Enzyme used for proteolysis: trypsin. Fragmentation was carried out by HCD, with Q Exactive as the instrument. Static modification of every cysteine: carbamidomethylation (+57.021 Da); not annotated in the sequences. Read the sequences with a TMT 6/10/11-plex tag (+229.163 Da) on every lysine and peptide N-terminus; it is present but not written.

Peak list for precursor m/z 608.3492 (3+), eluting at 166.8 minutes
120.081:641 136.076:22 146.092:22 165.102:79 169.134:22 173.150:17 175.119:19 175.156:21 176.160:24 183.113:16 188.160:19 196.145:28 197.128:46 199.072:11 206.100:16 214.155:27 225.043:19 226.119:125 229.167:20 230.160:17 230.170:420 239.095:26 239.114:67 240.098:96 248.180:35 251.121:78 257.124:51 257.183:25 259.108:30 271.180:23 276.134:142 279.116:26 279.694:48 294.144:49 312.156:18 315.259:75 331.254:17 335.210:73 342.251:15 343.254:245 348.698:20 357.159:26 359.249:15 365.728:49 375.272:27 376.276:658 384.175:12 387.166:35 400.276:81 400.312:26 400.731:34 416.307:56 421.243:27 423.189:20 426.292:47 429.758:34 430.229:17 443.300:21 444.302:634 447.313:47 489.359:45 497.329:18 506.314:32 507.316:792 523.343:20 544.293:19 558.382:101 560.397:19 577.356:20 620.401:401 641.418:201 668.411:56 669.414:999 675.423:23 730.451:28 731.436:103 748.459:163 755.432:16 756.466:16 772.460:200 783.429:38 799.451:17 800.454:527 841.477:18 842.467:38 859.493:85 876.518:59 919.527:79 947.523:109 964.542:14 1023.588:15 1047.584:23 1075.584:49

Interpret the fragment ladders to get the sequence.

Converting the precursor at m/z 608.3492 (3+) to neutral mass gives 1822.026 Da.

We read the y series from the C-terminus, starting from water plus a proton (19.018):
y1 376.276: +357.258 = K(+229.16)
y2 507.316: +131.040 = M
y3 620.401: +113.085 = L/I
y4 748.459: +128.058 = Q
y5 876.518: +128.059 = Q
y6 1023.588: +147.070 = F
Step from the last y ion to MH+: 799.45 = a stretch of undetermined residues

b-ion series, N-terminus onward, starting at 1.007 (a proton):
b1 343.254: +342.247 = L/I with the terminal +229.16
b2 444.302: +101.048 = T
b4 669.414: +225.112 = possibly P + Q (order not shown)
b5 800.454: +131.040 = M
b6 947.523: +147.069 = F
b7 1075.584: +128.061 = Q

Result: LT[225.112]MFQQLMK, incomplete where a mass is shown. Any L could be I.

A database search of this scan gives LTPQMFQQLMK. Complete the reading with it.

The gap of 225.112 is PQ, calculated 225.111.
Its calculated mass is 1822.025 Da, and the precursor gives 1822.026.

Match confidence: 99%
Peak labels:
mz,ion
120.081,immonium F
226.119,int PQ
230.170,intact tag
251.121,int MF-CO
257.124,int QQ
276.134,int FQ
279.116,int MF
315.259,a1
343.254,b1
357.159,int PQM
359.249,y1-NH3
376.276,y1
416.307,a2
426.292,b2-H2O
444.302,b2
507.316,y2
523.343,b3-H2O
620.401,y3
641.418,a4
669.414,b4
730.451,y4-H2O
731.436,y4-NH3
748.459,y4
772.460,a5
783.429,b5-NH3
800.454,b5
859.493,y5-NH3
876.518,y5
919.527,a6
947.523,b6
1023.588,y6
1047.584,a7
1075.584,b7